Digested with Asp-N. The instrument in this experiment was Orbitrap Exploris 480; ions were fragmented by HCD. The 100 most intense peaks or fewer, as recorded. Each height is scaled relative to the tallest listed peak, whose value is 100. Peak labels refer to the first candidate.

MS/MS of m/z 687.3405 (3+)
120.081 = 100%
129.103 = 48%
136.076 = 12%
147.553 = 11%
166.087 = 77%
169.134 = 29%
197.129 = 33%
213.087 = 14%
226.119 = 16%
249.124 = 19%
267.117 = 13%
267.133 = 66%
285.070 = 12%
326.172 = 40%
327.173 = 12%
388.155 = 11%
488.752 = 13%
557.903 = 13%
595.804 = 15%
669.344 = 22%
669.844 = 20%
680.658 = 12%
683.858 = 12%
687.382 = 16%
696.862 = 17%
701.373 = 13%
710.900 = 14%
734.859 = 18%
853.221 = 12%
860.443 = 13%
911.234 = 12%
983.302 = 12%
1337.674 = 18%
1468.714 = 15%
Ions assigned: y1 = 166.087, y2 = 267.133, b10^2+ = 595.804, b11 = 1337.674, b11^2+ = 669.344, b12 = 1468.714, b12^2+ = 734.859, y2-18 = 249.124, b2-18 = 226.119, int. PV-28 = 169.134, int. PV = 197.129, int. PVE = 326.172, Imm-F = 120.081, int. PVE isotope = 327.173, b11^2+ isotope = 669.844
Hits:
- DKALKTFQEEFMPVETF [very likely]
Modifications: none; Chemical formula: C95H142N20O29S; Intensity explained: 64%; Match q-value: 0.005